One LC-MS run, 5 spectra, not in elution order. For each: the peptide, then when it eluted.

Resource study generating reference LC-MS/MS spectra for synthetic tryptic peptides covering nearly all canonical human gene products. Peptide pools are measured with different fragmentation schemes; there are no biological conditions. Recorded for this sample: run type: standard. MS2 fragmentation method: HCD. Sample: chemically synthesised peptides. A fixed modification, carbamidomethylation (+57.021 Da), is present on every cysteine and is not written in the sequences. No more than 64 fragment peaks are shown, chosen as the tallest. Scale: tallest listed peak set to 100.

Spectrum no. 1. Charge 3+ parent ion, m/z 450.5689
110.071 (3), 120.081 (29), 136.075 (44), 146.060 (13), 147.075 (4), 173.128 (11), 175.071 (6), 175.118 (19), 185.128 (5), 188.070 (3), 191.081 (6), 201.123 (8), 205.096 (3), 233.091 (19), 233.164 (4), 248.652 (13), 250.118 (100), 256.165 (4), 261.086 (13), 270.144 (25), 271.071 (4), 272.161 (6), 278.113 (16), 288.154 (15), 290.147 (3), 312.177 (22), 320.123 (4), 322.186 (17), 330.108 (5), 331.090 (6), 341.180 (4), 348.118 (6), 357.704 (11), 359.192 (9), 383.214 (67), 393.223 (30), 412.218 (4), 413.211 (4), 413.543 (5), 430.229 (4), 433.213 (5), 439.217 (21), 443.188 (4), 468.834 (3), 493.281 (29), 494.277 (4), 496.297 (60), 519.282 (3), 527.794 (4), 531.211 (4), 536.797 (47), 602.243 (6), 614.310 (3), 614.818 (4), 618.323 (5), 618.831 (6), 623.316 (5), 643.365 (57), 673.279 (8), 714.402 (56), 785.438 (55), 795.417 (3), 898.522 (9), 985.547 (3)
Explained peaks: 110.071 is imm. H | 120.081 is imm. F | 136.075 is imm. Y | 147.075 is int. SS-CO | 173.128 is int. SL-CO | 175.071 is int. SS | 175.118 is y1 | 185.128 is int. LA | 201.123 is int. SL | 248.652 is y4 2+ | 250.118 is a2 | 256.165 is int. LAA | 261.086 is b2-NH3 | 270.144 is int. SSL-H2O | 272.161 is int. SLA | 278.113 is b2 | 288.154 is int. SSL | 290.147 is int. AAF | 312.177 is y2 | 322.186 is y5 2+ | 348.118 is b3-NH3 | 357.704 is y6 2+ | 359.192 is int. SSLA | 383.214 is y3 | 393.223 is y7 2+ | 493.281 is y9 2+ | 496.297 is y4 | 527.794 is y10-H2O 2+ | 536.797 is y10 2+ | 618.323 is y11 2+ | 618.831 is y11 2+ isotope | 643.365 is y5 | 714.402 is y6 | 785.438 is y7 | 898.522 is y8 | 985.547 is y9
Top candidate: NYSSLAAFLAHR - 0.99
RT (min): 46.5

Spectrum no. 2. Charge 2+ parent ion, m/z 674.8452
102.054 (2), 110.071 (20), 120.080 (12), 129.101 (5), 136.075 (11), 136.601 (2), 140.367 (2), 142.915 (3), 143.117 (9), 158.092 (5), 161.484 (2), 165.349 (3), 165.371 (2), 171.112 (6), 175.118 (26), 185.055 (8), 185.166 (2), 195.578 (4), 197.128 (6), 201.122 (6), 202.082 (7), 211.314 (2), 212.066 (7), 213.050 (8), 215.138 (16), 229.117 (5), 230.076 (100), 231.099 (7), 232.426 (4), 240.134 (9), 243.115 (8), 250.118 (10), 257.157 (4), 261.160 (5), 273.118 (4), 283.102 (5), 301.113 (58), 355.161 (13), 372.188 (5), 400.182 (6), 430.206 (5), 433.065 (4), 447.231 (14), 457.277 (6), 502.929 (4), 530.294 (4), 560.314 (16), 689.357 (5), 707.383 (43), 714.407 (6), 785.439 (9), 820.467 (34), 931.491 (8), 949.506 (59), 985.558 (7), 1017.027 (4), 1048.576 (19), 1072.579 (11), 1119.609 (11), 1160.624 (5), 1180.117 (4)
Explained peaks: 102.054 is imm. E | 120.080 is imm. F | 143.117 is int. AV-CO | 158.092 is y1-NH3 | 171.112 is int. AV | 175.118 is y1 | 197.128 is int. LT-H2O | 201.122 is int. VE-CO | 202.082 is a2 | 212.066 is b2-H2O | 213.050 is b2-NH3 | 215.138 is int. LT | 229.117 is int. VE | 230.076 is b2 | 261.160 is int. IF | 273.118 is a3 | 283.102 is b3-H2O | 301.113 is b3 | 372.188 is a4 | 400.182 is b4 | 430.206 is y4-NH3 | 447.231 is y4 | 560.314 is y5 | 707.383 is y6 | 820.467 is y7 | 931.491 is y8-H2O | 949.506 is y8 | 1048.576 is y9 | 1119.609 is y10
Top candidate: DNAVEIFLTNGR - 0.99
RT (min): 49.5

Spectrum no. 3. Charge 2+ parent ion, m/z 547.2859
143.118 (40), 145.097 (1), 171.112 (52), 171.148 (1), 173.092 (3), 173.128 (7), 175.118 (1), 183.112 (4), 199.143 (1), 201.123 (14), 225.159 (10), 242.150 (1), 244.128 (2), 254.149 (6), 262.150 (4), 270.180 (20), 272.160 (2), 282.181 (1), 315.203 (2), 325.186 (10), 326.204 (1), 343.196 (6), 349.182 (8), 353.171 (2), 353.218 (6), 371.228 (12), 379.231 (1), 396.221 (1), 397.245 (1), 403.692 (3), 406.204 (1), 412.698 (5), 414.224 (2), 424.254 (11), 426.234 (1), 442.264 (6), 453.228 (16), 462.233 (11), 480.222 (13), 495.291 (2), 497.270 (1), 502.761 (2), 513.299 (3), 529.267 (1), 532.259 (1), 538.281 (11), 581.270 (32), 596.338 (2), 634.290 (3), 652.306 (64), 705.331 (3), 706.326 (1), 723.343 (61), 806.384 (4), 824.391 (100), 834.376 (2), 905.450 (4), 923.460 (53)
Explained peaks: 143.118 is a2 | 145.097 is int. TA-CO | 171.112 is b2 | 171.148 is int. VV-CO | 173.092 is int. TA | 173.128 is int. VT-CO | 175.118 is y1 | 183.112 is int. VT-H2O | 199.143 is int. VV | 201.123 is int. VT | 244.128 is int. TAA | 254.149 is int. VTA-H2O | 262.150 is y2 | 270.180 is b3 | 272.160 is int. VTA | 343.196 is int. VTAA | 349.182 is y3 | 353.171 is y7-H2O 2+ | 353.218 is b4-H2O | 371.228 is b4 | 403.692 is y8-H2O 2+ | 412.698 is y8 2+ | 424.254 is b5-H2O | 442.264 is b5 | 453.228 is y9-H2O 2+ | 462.233 is y9 2+ | 480.222 is y4 | 495.291 is b6-H2O | 502.761 is y10-H2O 2+ | 513.299 is b6 | 538.281 is p-H2O 2+ | 581.270 is y5 | 596.338 is b7-H2O | 634.290 is y6-H2O | 652.306 is y6 | 705.331 is y7-H2O | 723.343 is y7 | 806.384 is y8-H2O | 824.391 is y8 | 905.450 is y9-H2O | 923.460 is y9
Top candidate: AVVTAATMSSR - 0.99
RT (min): 24.4

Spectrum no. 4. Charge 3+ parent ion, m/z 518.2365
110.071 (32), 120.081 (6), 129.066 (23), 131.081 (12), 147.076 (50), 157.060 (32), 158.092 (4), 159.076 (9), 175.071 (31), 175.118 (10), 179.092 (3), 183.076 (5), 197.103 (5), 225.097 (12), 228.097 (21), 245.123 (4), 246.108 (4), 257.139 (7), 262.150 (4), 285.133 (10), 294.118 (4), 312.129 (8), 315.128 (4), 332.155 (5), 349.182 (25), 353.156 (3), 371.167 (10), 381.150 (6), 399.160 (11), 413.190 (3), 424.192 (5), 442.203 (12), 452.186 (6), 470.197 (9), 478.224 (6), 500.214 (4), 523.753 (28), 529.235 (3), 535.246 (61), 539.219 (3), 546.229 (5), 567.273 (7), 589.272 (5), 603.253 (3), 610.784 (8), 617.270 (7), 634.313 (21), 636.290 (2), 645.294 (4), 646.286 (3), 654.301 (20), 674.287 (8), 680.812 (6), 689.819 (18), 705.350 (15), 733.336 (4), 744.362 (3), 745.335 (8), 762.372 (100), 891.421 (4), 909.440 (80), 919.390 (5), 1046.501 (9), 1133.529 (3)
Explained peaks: 110.071 is imm. H | 120.081 is imm. F | 129.066 is int. GA | 131.081 is int. SA-CO | 147.076 is a2 | 157.060 is b2-H2O | 158.092 is y1-NH3 | 159.076 is int. SA | 175.071 is b2 | 175.118 is y1 | 197.103 is int. SH-CO | 225.097 is int. SH | 228.097 is b3-H2O | 245.123 is y2-NH3 | 246.108 is b3 | 257.139 is int. HF-CO | 262.150 is y2 | 285.133 is int. HF | 294.118 is int. SSH-H2O | 312.129 is int. SSH | 315.128 is b4-H2O | 332.155 is y3-NH3 | 349.182 is y3 | 399.160 is int. SSSH | 413.190 is int. HFGA | 478.224 is y4 | 523.753 is y10 2+ | 529.235 is b12-H2O 2+ | 535.246 is y5 | 567.273 is y11 2+ | 610.784 is y12 2+ | 634.313 is y6 | 645.294 is y13-H2O 2+ | 646.286 is b14 2+ | 654.301 is y13 2+ | 680.812 is y14-H2O 2+ | 689.819 is y14 2+ | 705.350 is y7 | 733.336 is y15 2+ | 744.362 is y8-H2O | 762.372 is y8 | 891.421 is y9-H2O | 909.440 is y9 | 919.390 is b10 | 1046.501 is y10 | 1133.529 is y11
Top candidate: SSASSSHFGAVGESSR - 0.99
RT (min): 19.8

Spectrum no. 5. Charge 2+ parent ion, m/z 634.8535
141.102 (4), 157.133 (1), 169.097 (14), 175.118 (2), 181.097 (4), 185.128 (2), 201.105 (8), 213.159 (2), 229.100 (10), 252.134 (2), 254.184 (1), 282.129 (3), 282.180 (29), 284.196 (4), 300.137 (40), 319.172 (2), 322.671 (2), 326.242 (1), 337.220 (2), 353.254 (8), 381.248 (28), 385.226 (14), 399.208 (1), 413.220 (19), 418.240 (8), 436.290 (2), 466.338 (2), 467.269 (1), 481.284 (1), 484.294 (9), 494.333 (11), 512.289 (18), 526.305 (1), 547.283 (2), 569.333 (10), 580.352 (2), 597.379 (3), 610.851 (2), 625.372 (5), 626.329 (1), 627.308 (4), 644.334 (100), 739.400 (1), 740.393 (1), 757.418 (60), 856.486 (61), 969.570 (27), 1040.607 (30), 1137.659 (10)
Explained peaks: 141.102 is int. PA-CO | 157.133 is int. AL-CO | 169.097 is int. PA | 175.118 is y1 | 185.128 is int. AL | 201.105 is a2 | 213.159 is int. LV | 229.100 is b2 | 282.129 is b3-H2O | 282.180 is int. PAL | 284.196 is int. ALV | 300.137 is b3 | 319.172 is y3 | 322.671 is y6 2+ | 326.242 is int. LVI | 381.248 is int. PALV | 385.226 is a4 | 413.220 is b4 | 418.240 is y4 | 484.294 is a5 | 494.333 is int. PALVI | 512.289 is b5 | 547.283 is y5 | 569.333 is y11 2+ | 597.379 is a6 | 625.372 is b6 | 627.308 is y6-NH3 | 644.334 is y6 | 740.393 is y7-NH3 | 757.418 is y7 | 856.486 is y8 | 969.570 is y9 | 1040.607 is y10 | 1137.659 is y11
Top candidate: MPALVIPEVGSR - 0.99
RT (min): 47.3